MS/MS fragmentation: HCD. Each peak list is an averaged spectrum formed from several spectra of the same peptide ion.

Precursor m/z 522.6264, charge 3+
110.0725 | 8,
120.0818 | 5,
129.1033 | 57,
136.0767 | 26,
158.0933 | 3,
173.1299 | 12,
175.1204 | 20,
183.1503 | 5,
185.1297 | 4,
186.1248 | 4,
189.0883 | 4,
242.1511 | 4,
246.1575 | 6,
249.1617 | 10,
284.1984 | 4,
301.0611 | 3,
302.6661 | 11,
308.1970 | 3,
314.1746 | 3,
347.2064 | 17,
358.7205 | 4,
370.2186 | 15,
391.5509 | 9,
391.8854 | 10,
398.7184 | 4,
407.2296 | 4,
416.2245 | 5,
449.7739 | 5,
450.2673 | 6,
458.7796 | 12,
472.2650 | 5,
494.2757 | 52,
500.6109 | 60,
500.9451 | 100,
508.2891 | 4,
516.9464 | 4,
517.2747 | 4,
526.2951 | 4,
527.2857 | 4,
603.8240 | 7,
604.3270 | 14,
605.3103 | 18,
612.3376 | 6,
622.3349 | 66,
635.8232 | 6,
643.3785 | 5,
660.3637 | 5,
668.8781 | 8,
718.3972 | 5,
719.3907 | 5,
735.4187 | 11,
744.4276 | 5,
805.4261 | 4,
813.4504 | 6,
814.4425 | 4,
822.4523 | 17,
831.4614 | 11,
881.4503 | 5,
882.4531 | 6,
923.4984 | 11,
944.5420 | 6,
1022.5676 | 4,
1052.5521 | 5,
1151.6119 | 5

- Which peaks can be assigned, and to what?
  622.3349 y5; 494.2757 y4; 175.1204 y1; 605.3103 y5-NH3; 347.2064 y3; 822.4523 y7; 604.3270 y5-H2O; 735.4187 y6; 302.6661 y5-H2O++; 831.4614 b8; 923.4984 y8; 246.1575 y2; 944.5420 b9; 813.4504 b8-H2O; 719.3907 y13++; 120.0818 imm F; 718.3972 y6-NH3; 643.3785 b6; 1151.6119 y10; 744.4276 b7; 517.2747 p-NH3+++ 13C; 242.1511 IQ internal; 814.4425 b8-NH3; 1022.5676 y9; 526.2951 b5-H2O; 527.2857 b5-NH3; 805.4261 y7-NH3; 189.0883 TS internal; 516.9464 p-NH3+++; 407.2296 b8-H2O++; 186.1248 GK internal; 158.0933 y1-NH3

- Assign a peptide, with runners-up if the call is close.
  KTGKEVTSIQFTAR
Certainty: near certain

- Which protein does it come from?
  Protein GnsB (gnsB, P77695), residues 28 to 41.

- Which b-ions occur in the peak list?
  b6, b7, b8 and b9.

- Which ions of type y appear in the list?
  y1, y2, y3, y4, y5, y6, y7, y8, y9, y10 and y13.

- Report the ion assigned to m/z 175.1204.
  m/z 175.1204 is assigned as y1, that is, the last residue (R), charge 1+.